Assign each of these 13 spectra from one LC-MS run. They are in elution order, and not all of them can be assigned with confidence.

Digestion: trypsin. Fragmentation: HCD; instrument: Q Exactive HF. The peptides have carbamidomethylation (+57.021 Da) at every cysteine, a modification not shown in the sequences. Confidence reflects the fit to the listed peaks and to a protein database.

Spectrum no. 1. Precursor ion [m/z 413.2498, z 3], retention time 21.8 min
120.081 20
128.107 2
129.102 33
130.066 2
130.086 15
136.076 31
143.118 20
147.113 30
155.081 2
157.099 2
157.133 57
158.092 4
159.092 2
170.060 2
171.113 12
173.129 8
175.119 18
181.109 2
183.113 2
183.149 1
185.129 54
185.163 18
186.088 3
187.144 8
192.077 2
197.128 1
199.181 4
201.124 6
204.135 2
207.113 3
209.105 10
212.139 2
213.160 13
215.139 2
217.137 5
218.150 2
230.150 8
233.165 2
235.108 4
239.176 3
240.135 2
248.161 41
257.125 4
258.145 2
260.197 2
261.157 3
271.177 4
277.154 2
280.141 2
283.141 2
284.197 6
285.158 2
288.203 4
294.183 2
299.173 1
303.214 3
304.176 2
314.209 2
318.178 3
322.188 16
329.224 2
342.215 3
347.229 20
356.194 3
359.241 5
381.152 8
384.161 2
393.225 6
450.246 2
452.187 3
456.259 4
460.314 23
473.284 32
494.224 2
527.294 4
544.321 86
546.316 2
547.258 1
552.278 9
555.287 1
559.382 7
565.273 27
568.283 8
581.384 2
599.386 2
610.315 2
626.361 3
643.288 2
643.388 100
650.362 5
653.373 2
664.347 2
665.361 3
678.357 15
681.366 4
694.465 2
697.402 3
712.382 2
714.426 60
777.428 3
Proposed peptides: {"IAHAGDIVIVTK as its M+1 isotope": 0.99}
Explained intensity: 38% | Bonds covered: 10 of 11
Explained peaks: 157.13 a(2); 185.13 b(2); 248.16 y(2); 129.10 y(1)-H2O; 147.11 y(1); 565.27 b(6); 460.31 y(4); 347.23 y(3); 322.19 b(3); 130.09 y(1)-NH3; 678.36 b(7); 381.15 int HAGD; 230.15 y(2)-H2O; 559.38 y(5); 393.23 b(4); 650.36 a(7); 777.43 b(8); 314.21 int IVT; 280.14 int AHA; 283.14 b(6)++; 450.25 b(5); 304.18 b(3)-H2O; 547.26 b(6)-H2O

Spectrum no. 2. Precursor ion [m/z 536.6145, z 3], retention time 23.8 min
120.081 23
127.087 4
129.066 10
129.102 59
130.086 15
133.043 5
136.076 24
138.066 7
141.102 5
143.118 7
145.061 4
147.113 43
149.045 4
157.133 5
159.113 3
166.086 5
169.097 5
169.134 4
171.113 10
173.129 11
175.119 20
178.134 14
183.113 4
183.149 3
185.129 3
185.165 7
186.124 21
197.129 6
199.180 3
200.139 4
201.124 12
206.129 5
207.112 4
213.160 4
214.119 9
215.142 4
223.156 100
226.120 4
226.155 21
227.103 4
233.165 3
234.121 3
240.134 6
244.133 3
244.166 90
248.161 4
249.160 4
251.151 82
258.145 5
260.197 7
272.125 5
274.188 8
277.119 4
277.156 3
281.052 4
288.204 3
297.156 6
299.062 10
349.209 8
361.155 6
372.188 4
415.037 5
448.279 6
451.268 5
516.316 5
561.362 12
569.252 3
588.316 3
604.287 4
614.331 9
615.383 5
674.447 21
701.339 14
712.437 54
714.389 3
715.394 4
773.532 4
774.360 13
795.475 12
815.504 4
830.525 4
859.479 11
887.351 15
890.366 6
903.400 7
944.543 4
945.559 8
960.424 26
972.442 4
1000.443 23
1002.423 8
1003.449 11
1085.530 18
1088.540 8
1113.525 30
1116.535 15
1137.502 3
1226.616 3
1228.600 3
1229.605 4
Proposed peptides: {"HLPEEMRDEIIPK as its M+1 isotope": 0.75}
Explained peaks: 223.16 a(2); 244.17 y(2); 251.15 b(2); 129.10 y(1)-H2O; 147.11 y(1); 226.16 y(2)-H2O; 130.09 y(1)-NH3; 569.25 b(9)++; 1137.50 b(9)

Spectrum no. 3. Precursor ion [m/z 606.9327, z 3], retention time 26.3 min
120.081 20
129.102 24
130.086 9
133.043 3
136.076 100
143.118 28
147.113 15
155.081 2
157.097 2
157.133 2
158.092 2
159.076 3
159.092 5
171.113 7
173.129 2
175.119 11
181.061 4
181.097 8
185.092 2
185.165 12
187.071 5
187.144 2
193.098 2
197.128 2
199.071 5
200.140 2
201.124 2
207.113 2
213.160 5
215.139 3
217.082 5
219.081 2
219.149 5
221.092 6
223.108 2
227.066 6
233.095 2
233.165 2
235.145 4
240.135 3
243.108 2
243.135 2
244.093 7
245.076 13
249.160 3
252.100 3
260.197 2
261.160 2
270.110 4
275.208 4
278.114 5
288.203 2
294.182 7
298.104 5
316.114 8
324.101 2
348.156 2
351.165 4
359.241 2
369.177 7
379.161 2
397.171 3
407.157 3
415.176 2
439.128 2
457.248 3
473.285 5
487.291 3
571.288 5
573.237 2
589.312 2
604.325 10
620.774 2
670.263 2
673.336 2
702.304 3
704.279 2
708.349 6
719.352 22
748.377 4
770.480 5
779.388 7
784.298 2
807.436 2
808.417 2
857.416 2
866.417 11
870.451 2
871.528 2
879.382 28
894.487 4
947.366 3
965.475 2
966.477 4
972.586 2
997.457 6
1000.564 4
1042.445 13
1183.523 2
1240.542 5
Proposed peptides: {"EDAVYGGEMSAHNYFK as its M+1 isotope": 0.99}
Explained intensity: 55% | Bonds covered: 13 of 15
Explained peaks: 136.08 imm(Y); 143.12 int AV-CO; 129.10 y(1)-H2O; 120.08 imm(F); 147.11 y(1); 245.08 b(2); 866.42 y(7); 130.09 y(1)-NH3; 316.11 b(3); 244.09 int GGE; 779.39 y(6); 294.18 y(2); 171.11 int AV; 997.46 y(8); 227.07 b(2)-H2O; 221.09 int YG; 708.35 y(5); 278.11 int NY; 571.29 y(4); 298.10 b(3)-H2O; 187.07 int DA; 217.08 a(2); 1240.54 y(11); 159.08 int SA; 457.25 y(3); 407.16 int YGGE; 397.17 b(4)-H2O; 702.30 y(12)++; 620.77 y(11)++; 193.10 int YG-CO; 1183.52 y(10); 219.08 int MS; 415.18 int HNY

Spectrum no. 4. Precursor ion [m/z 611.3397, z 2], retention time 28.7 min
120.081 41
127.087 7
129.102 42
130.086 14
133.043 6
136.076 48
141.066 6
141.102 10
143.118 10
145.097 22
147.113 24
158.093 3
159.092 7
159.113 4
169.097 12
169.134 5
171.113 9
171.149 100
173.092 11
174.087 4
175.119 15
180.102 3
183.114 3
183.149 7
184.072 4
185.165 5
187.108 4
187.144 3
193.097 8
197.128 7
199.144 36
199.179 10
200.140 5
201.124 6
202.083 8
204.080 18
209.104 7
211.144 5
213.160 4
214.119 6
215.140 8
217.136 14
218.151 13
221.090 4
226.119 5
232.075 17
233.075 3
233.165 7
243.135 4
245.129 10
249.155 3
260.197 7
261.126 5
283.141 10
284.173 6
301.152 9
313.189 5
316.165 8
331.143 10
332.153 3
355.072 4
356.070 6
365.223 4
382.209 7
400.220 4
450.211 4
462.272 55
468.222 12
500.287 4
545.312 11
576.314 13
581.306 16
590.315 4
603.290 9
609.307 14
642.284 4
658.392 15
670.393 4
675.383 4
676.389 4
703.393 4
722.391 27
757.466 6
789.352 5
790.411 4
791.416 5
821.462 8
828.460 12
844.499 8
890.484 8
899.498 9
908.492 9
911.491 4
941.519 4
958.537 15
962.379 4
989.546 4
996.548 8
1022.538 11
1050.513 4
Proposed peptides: {"VVNSVIM[Oxidation]PFAK as its M+1 isotope": 0.99}
Explained intensity: 49% | Bonds covered: 9 of 10
Explained peaks: 171.15 a(2); 462.27 y(4); 129.10 y(1)-H2O; 120.08 imm(F); 199.14 b(2); 722.39 y(6); 147.11 y(1); 958.54 y(9)-CH4SO; 658.39 y(6)-CH4SO; 130.09 y(1)-NH3; 609.31 y(5); 218.15 y(2); 1022.54 y(9); 545.31 y(5)-CH4SO; 283.14 int VNS-H2O; 301.15 int VNS; 908.49 y(8); 844.50 y(8)-CH4SO; 316.17 int PFA; 890.48 y(8)-H2O; 821.46 y(7); 382.21 b(4)-H2O; 201.12 y(2)-NH3; 757.47 y(7)-CH4SO; 200.14 y(2)-H2O; 313.19 b(3); 400.22 b(4); 365.22 y(3)

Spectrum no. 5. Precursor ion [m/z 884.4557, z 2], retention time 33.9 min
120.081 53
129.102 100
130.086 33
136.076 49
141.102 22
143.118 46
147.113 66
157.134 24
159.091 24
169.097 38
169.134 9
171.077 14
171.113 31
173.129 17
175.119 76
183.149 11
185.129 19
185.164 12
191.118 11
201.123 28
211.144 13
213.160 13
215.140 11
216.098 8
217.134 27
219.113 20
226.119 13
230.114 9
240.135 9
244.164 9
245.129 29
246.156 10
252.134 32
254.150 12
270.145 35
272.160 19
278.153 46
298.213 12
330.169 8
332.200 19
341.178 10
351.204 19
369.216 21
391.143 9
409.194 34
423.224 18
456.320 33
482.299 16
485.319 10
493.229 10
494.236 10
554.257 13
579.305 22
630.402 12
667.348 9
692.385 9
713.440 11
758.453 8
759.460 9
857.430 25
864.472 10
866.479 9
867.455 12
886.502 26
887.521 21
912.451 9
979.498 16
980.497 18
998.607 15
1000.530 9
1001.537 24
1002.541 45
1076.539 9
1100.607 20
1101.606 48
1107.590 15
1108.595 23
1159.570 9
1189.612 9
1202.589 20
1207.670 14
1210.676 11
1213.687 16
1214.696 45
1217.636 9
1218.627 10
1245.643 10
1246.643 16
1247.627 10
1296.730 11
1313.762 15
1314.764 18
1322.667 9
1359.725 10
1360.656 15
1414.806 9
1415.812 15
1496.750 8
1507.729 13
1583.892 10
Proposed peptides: {"GLTSSDVKDTALGIMMK as its M+1 isotope": 0.99}
Explained intensity: 28% | Bonds covered: 11 of 16
Explained peaks: 129.10 y(1)-H2O; 147.11 y(1); 143.12 a(2); 278.15 y(2); 409.19 y(3); 130.09 y(1)-NH3; 171.11 b(2); 1108.60 y(10) isotope; 579.31 y(5); 272.16 b(3); 980.50 y(9) isotope; 979.50 y(9); 1246.64 b(13) isotope; 1107.59 y(10); 254.15 b(3)-H2O; 494.24 b(10)-NH3++; 864.47 y(8); 1245.64 b(13); 1217.64 a(13); 244.16 a(3); 391.14 int TSSD; 692.39 y(6)

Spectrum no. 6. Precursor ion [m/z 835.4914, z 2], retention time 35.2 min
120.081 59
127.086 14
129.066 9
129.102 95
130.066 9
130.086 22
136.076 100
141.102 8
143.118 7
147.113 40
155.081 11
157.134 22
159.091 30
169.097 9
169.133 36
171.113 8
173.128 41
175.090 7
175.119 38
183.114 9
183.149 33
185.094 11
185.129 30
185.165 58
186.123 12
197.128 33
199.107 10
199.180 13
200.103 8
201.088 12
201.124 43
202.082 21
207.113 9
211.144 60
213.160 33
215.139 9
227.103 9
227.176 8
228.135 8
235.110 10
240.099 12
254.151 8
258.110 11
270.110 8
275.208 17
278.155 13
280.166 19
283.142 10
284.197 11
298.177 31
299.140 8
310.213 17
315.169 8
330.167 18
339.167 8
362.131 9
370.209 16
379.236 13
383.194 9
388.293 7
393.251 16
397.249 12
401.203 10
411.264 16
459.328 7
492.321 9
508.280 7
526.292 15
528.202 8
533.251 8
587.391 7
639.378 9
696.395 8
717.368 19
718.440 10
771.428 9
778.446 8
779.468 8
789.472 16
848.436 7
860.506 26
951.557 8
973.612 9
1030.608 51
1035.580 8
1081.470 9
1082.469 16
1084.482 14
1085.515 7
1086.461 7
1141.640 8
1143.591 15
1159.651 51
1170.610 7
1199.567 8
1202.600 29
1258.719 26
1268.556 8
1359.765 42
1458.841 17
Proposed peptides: {"IPVTVEGLAAMQALKK as its M+1 isotope": 0.99}
Explained intensity: 39% | Bonds covered: 15 of 15
Explained peaks: 129.10 y(1)-H2O; 211.14 b(2); 1030.61 y(10); 1159.65 y(11); 1359.77 y(13); 147.11 y(1); 183.15 a(2); 298.18 int PVT; 860.51 y(8); 1258.72 y(12); 130.09 y(1)-NH3; 280.17 int PVT-H2O; 330.17 int TVE; 275.21 y(2); 1458.84 y(14); 310.21 b(3); 789.47 y(7); 411.26 b(4); 393.25 b(4)-H2O; 526.29 int PVTVE; 397.25 int PVTV; 718.44 y(6); 639.38 b(6); 492.32 b(5)-H2O; 696.40 b(7); 778.45 y(15)++; 1141.64 y(11)-H2O; 951.56 b(10); 388.29 y(3); 459.33 y(4); 587.39 y(5)

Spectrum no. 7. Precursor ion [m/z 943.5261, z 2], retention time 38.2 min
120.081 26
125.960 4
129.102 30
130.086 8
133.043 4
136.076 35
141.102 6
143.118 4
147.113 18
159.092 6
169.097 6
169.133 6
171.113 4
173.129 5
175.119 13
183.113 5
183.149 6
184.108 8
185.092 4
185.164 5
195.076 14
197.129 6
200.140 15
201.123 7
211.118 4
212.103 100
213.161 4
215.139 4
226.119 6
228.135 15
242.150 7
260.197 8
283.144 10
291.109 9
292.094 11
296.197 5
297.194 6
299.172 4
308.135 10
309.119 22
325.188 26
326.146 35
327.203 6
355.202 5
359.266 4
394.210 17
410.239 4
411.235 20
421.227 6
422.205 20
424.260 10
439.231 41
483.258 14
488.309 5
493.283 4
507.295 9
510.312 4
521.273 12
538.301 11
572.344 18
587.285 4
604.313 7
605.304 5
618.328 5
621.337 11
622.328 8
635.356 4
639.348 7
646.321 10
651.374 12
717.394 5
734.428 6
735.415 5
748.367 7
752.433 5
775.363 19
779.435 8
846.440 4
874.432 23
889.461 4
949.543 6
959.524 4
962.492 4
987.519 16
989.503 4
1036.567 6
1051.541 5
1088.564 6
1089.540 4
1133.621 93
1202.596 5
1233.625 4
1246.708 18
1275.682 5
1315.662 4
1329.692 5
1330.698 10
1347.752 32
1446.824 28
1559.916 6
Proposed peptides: {"NPNIVTLPSGLQYEVIK as its M+1 isotope": 0.99}
Explained intensity: 69% | Bonds covered: 14 of 16
Explained peaks: 212.10 b(2); 1133.62 y(10); 439.23 b(4); 326.15 b(3); 136.08 imm(Y); 1347.75 y(12); 129.10 y(1)-H2O; 1446.82 y(13); 325.19 int PNI; 309.12 b(3)-NH3; 411.24 a(4); 422.21 b(4)-NH3; 147.11 y(1); 1246.71 y(11); 200.14 int NI-CO; 228.14 int NI; 483.26 int PSGLQ; 195.08 b(2)-NH3; 651.37 y(5); 521.27 b(5)-NH3; 621.34 b(6)-H2O; 538.30 b(5); 308.14 b(3)-H2O; 424.26 int PNIV; 646.32 int PSGLQY; 130.09 y(1)-NH3; 184.11 a(2); 622.33 b(6)-NH3; 260.20 y(2); 779.44 y(6); 201.12 int VT; 639.35 b(6); 242.15 int LQ; 1559.92 y(14); 949.54 y(8); 327.20 int NIV; 734.43 b(7)-H2O; 197.13 int TL-H2O; 1036.57 y(9); 488.31 y(4); 185.16 int IV-CO; 183.11 int VT-H2O; 173.13 int VT-CO; 752.43 b(7); 143.12 int GL-CO; 171.11 int GL; 359.27 y(3); 215.14 int TL; 185.09 int PS; 213.16 int IV; 299.17 int GLQ

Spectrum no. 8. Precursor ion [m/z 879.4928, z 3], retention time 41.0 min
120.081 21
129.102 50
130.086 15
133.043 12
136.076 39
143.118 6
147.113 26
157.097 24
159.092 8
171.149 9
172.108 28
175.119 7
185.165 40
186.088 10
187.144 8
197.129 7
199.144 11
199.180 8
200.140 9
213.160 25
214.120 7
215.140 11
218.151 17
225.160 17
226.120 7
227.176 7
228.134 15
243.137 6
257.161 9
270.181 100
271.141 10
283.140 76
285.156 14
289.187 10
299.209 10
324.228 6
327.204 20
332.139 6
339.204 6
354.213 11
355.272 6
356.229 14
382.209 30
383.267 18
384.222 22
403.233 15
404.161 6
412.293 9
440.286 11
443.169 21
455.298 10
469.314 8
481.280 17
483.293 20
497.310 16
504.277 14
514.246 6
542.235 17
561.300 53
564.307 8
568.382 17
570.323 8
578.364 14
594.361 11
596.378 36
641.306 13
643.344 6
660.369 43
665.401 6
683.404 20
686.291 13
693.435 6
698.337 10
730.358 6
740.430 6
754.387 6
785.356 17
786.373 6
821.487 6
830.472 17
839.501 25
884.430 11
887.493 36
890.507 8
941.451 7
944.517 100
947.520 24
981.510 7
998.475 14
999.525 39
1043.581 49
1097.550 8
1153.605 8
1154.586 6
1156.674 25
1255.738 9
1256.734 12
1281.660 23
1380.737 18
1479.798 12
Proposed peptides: {"GVLLGGVSGVCPGQVVIVGGGIVGTNAAK as its M+1 isotope": 0.99}
Explained intensity: 75% | Bonds covered: 25 of 28
Explained peaks: 944.52 y(11); 270.18 b(3); 283.14 int PGQ; 561.30 y(6); 129.10 a(2); 1043.58 y(12); 660.37 y(7); 185.17 int VL-CO; 999.53 b(11); 887.49 y(10); 596.38 b(7); 382.21 int PGQV; 147.11 y(1); 213.16 int VL; 839.50 b(10); 1156.67 y(13); 157.10 b(2); 1281.66 b(14); 384.22 int GQVV; 443.17 int CPGQ; 683.40 b(8); 327.20 int QVV; 383.27 b(4); 1380.74 b(15); 830.47 y(9); 568.38 a(7); 218.15 y(2); 481.28 int PGQVV; 497.31 b(6); 130.09 y(1)-NH3; 403.23 y(4); 228.13 int QV; 504.28 y(5); 578.36 b(7)-H2O; 285.16 int GQV; 1479.80 b(16); 1256.73 y(14) isotope; 133.04 imm(C(cam)); 594.36 int PGQVVI; 199.14 int VV; 440.29 b(5); 289.19 y(3); 186.09 int GQ; 271.14 int VGGG; 1255.74 y(14); 412.29 a(5); 171.15 int VV-CO; 200.14 y(2)-H2O; 1153.61 b(13); 199.18 int LL-CO; 469.31 a(6); 570.32 y(13)-NH3++; 981.51 b(11)-H2O; 214.12 int GGV; 227.18 int LL; 740.43 b(9); 643.34 y(7)-NH3; 355.27 a(4); 665.40 b(8)-H2O; 404.16 int SGVC; 821.49 b(10)-H2O

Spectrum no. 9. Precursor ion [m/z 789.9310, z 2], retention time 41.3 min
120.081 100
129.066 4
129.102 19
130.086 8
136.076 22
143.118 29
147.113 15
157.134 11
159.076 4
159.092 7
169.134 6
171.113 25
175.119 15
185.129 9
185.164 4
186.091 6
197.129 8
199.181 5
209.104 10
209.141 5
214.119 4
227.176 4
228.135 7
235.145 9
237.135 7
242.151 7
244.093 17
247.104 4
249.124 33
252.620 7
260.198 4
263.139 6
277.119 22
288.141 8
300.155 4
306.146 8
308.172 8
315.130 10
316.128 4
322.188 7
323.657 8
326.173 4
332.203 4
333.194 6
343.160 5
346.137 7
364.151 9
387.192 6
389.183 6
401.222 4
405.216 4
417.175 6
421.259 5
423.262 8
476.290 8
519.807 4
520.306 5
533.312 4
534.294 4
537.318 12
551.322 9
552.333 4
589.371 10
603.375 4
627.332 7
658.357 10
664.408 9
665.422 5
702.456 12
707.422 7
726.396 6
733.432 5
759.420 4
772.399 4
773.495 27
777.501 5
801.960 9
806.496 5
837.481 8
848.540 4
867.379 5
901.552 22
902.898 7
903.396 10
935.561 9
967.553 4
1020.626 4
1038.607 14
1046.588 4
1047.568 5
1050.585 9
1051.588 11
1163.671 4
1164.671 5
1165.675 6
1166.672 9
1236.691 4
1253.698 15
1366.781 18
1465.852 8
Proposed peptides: {"VAGDALDSAIIQYIK as its M+2 isotope": 0.90}
Explained intensity: 23% | Bonds covered: 11 of 14
Explained peaks: 143.12 a(2); 171.11 b(2); 136.08 imm(Y); 129.10 y(1)-H2O; 147.11 y(1); 1051.59 y(9) isotope; 664.41 y(5); 935.56 y(8); 551.32 y(4); 1050.59 y(9); 130.09 y(1)-NH3; 423.26 y(3); 228.14 b(3); 1165.68 y(10) 2nd isotope; 343.16 b(4); 1164.67 y(10) isotope; 534.29 y(4)-NH3; 260.20 y(2); 533.31 y(4)-H2O; 1163.67 y(10)

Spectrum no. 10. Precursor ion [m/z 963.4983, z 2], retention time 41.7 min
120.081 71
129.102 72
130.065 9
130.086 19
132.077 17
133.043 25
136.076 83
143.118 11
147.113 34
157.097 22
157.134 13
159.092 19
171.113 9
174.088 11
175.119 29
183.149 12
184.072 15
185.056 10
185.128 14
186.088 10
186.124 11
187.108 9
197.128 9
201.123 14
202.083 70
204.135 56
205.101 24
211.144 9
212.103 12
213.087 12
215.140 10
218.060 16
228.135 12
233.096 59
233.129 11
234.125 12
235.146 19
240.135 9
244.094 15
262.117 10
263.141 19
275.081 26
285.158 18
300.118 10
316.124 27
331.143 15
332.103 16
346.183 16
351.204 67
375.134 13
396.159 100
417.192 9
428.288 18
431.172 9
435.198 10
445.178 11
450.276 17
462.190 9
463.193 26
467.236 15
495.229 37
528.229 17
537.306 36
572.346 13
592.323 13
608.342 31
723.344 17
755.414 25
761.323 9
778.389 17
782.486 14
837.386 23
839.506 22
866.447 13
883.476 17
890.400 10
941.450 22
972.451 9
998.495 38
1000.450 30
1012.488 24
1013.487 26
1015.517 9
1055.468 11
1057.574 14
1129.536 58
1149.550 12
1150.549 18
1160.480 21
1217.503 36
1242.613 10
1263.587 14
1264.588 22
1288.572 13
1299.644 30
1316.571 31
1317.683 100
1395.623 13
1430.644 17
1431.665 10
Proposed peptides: {"TMYVIPFSM[Oxidation]GPIGSPLAK as its M+1 isotope": 0.98}
Explained intensity: 31% | Bonds covered: 9 of 17
Explained peaks: 1317.68 y(13); 396.16 b(3); 136.08 imm(Y); 129.10 y(1)-H2O; 120.08 imm(F); 233.10 b(2); 495.23 b(4); 147.11 y(1); 205.10 a(2); 839.51 y(9); 130.09 y(1)-NH3; 428.29 y(4); 467.24 a(4); 201.12 y(2)-NH3; 782.49 y(8); 572.35 y(6)

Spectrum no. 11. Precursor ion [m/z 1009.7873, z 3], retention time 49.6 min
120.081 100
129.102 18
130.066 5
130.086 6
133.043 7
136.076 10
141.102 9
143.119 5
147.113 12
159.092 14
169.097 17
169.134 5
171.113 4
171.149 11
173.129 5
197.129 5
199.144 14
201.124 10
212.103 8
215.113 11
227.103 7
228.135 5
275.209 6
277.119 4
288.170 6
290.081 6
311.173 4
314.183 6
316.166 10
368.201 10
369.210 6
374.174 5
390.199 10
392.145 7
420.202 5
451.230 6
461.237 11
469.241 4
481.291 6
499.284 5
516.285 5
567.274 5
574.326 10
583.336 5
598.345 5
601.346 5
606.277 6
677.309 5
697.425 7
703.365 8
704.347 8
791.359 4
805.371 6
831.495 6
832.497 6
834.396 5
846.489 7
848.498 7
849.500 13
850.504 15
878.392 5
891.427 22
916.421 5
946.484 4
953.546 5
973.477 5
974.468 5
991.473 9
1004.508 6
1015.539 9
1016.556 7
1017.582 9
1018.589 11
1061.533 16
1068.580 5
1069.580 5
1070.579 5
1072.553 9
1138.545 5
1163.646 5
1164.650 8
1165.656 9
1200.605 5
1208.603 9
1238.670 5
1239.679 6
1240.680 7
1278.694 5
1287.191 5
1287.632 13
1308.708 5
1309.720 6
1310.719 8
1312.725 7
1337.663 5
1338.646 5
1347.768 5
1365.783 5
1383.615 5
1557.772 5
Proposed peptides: {"GHGPAWANSLFEDFCEFGLGMELANEK as its M+1 isotope": 0.99}
Explained intensity: 39% | Bonds covered: 17 of 26
Explained peaks: 120.08 imm(F); 891.43 y(8); 129.10 y(1)-H2O; 1061.53 y(10); 159.09 imm(W); 147.11 y(1); 461.24 y(4); 390.20 y(3); 574.33 y(5); 1208.60 y(11); 991.47 b(10); 703.37 y(6); 133.04 imm(C(cam)); 392.15 int FED; 130.09 y(1)-NH3; 1004.51 y(9); 606.28 b(6); 374.17 int MEL; 834.40 y(7); 878.39 b(9); 1138.55 b(11); 677.31 b(7); 130.07 y(2)-NH3++; 420.20 b(5); 228.14 int GLG; 973.48 b(10)-H2O; 791.36 b(8)

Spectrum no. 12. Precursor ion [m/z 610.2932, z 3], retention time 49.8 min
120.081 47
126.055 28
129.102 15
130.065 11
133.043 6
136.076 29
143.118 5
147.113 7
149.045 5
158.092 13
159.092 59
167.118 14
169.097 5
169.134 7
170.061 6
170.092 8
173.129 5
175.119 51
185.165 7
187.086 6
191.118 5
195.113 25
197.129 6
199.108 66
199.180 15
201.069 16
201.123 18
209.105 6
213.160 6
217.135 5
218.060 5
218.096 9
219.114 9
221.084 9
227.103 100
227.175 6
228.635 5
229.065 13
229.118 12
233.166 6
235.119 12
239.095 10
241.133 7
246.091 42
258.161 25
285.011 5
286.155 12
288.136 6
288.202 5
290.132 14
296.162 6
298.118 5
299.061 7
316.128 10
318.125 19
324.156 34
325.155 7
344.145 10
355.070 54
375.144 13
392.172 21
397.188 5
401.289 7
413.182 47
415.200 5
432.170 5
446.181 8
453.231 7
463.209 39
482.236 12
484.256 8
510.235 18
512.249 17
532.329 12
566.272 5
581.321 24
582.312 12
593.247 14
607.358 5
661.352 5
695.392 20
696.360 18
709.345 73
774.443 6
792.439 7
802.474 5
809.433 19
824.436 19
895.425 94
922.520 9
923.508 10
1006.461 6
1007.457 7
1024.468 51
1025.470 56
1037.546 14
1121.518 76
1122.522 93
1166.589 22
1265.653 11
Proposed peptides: {"MNMWVEDILDKFMR as its M+1 isotope": 0.99}
Explained intensity: 18% | Bonds covered: 9 of 13
Explained peaks: 159.09 imm(W); 175.12 y(1); 120.08 imm(F); 246.09 b(2); 581.32 y(4); 1166.59 y(9); 809.43 y(6); 1037.55 y(8); 158.09 y(1)-NH3; 229.07 b(2)-NH3; 1265.65 y(10); 218.10 a(2); 922.52 y(7); 453.23 y(3)

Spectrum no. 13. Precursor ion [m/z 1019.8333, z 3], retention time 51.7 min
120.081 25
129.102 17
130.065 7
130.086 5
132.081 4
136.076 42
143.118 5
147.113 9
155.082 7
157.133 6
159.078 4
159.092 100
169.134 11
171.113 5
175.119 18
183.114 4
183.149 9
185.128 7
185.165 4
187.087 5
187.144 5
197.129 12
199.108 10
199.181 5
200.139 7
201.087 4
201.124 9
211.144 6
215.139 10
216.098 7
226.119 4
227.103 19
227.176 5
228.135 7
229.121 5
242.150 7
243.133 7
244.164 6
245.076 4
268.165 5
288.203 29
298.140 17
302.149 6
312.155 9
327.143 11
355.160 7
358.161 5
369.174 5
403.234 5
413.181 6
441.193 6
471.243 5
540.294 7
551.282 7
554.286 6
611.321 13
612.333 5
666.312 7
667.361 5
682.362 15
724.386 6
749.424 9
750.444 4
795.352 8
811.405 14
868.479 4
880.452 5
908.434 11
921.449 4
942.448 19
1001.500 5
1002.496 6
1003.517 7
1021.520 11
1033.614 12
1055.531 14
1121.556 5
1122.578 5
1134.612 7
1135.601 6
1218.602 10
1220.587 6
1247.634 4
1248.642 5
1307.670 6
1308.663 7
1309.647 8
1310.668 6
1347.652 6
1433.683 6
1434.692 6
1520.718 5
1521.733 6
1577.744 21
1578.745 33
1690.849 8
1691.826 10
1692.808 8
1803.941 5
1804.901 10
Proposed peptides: {"ASWPEAGPVDEILIGSSQYLMEAAHDLR as its M+2 isotope": 0.99}
Explained intensity: 51% | Bonds covered: 17 of 27
Explained peaks: 159.09 imm(W); 136.08 imm(Y); 1578.75 y(14) isotope; 288.20 y(2); 1577.74 y(14); 942.45 y(8); 175.12 y(1); 298.14 int PEA; 682.36 y(6); 1055.53 y(9); 811.41 y(7); 611.32 y(5); 327.14 b(3)-H2O; 1218.60 y(10); 1691.83 b(17)-H2O; 312.16 int PVD; 1690.85 y(15); 551.28 int PEAGPV; 355.16 int PEAG; 540.29 y(4); 1434.69 y(12) isotope; 1433.68 y(12); 1521.73 y(13) isotope; 1347.65 b(13)-H2O; 1307.67 y(24)++; 413.18 int WPE; 554.29 int PVDEI; 1121.56 y(20)-H2O++; 358.16 int DEI; 1803.94 y(16); 403.23 y(3); 1520.72 y(13); 471.24 int DEIL; 159.08 b(2); 226.12 int AGP